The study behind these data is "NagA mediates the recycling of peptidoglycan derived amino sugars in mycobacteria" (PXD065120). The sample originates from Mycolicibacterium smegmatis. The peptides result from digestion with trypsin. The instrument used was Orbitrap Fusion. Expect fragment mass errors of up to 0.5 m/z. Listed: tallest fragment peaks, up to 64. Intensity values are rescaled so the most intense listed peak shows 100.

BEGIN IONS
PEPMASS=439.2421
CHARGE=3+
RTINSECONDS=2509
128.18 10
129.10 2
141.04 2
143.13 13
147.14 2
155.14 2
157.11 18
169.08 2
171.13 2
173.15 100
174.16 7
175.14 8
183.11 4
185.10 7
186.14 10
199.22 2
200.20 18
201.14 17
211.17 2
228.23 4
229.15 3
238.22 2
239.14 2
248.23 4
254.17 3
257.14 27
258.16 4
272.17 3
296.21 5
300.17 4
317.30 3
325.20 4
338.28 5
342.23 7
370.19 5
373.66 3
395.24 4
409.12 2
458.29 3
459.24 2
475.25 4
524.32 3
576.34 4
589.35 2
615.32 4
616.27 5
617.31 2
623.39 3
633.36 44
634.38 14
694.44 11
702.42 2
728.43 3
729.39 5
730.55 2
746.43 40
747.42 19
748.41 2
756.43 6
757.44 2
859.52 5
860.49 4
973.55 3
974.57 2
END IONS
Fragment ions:
175.14,y1 +R
338.28,y2 +Y
475.25,y3 +H
238.22,y3++
576.34,y4 +T
633.36,y5 +G
317.30,y5++
746.43,y6 +I
373.66,y6++
859.52,y7 +I
973.55,y8 +N
272.17,b3 +SIA
342.23,b7++
157.11,y1-H2O
458.29,y3-NH3
616.27,y5-NH3
728.43,y6-H2O
729.39,y6-NH3
183.11,b2-H2O
254.17,b3-H2O
173.15,a2
617.31,y5-NH3 isotope
634.38,y5 isotope
730.55,y6-NH3 isotope
747.42,y6 isotope
860.49,y7 isotope
974.57,y8 isotope
Proposed peptides:
* SIAANIIGTHYR [confident]
Modifications: none
Error: +0.0 ppm
Matched intensity: 61%
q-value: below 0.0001
Protein: UPF0336 protein MSMEG_0948 (MSMEG_0948, A0QR13)
Observed mass: 1314.704 Da
Residues whose order the peaks leave open: S1-A3